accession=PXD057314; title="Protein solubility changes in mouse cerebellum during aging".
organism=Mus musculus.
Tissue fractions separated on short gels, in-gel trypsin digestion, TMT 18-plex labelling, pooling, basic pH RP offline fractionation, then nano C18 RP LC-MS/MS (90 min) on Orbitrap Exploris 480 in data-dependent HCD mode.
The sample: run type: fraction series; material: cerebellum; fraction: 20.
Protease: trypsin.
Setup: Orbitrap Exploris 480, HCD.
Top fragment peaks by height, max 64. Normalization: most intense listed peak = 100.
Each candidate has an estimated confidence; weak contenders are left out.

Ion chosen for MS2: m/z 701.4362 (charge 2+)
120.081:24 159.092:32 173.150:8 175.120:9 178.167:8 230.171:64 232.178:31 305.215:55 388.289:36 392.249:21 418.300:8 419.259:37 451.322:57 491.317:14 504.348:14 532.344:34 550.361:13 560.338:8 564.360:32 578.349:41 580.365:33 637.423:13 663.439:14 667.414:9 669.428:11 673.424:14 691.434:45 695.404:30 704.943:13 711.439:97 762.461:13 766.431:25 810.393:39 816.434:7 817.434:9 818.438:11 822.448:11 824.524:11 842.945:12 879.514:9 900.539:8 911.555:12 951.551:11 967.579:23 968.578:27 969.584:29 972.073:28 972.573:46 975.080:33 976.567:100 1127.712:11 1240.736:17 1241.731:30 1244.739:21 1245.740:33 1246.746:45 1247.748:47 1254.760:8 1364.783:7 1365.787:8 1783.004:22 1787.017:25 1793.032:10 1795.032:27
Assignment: [TMTpro]-SVSLPYK[TMTpro] (98%)
Molecular formula: C53[13C]14H110N10[15N]4O17 | Monoisotopic mass: 1400.8524 Da | Error: +3.8 ppm | Cleavages seen: 5 of 6 | Protein: Contactin-associated protein-like 4 (Cntnap4, Q99P47) | Protein positions: 323-329 | Protein's organism: Mus musculus | Residues whose order the peaks leave open: P5-Y6
Peaks accounted for: intact tag = 305.215, b1 = 392.249, y1 = 451.322, b2 = 491.317, b3-H2O = 560.338, b3 = 578.349, a4 = 663.439, b4-H2O = 673.424, b4 = 691.434, y3 = 711.439, y4 = 824.524, y5 = 911.555, b6 = 951.551